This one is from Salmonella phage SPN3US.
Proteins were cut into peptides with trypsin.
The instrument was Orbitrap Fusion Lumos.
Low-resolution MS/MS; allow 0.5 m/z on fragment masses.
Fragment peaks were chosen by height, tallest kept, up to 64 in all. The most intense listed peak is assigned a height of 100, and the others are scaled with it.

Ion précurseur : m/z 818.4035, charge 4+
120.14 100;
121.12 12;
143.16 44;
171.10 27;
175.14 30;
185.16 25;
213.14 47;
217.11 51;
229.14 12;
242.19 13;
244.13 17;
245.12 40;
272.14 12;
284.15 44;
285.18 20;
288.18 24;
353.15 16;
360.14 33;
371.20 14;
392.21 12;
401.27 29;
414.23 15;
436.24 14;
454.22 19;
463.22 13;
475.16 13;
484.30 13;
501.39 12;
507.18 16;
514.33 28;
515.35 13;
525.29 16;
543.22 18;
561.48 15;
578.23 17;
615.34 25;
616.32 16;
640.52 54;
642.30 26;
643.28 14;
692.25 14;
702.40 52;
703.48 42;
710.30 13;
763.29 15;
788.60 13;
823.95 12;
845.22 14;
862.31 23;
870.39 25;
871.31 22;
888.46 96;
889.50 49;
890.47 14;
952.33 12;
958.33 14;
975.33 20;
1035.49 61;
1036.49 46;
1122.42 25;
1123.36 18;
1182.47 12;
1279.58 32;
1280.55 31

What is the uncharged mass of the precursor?
From (m/z − 1.00728) × 4 we get 3269.585 Da.

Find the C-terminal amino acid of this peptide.
Arginine, R.

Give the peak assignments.
175.14 y1 +R
288.18 y2 +I
401.27 y3 +I
514.33 y4 +L
615.34 y5 +T
702.40 y6 +S
888.46 y8 +AD
1035.49 y9 +F
1182.47 y10 +F
1279.58 y11 +P
640.52 y11^2
171.10 b2 +GI
414.23 b4 +NE
763.29 b7 +SDM(+15.99)
862.31 b8 +V
975.33 b9 +L
1122.42 b10 +M(+15.99)
845.22 b8-17
958.33 b9-17
823.95 b16-18^2
143.16 a2
120.14 Imm-F
515.35 y4 13C
889.50 y8 13C
1036.49 y9 13C
1123.36 b10 13C
1280.55 y11 13C

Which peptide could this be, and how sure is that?
#1 GINESDM(+15.99)VLM(+15.99)PDASTAVIDPFFADSTLIIR: firm, 99%

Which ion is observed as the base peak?
The peak at m/z 120.14 is the ion Imm-F, which here means the immonium ion of phenylalanine.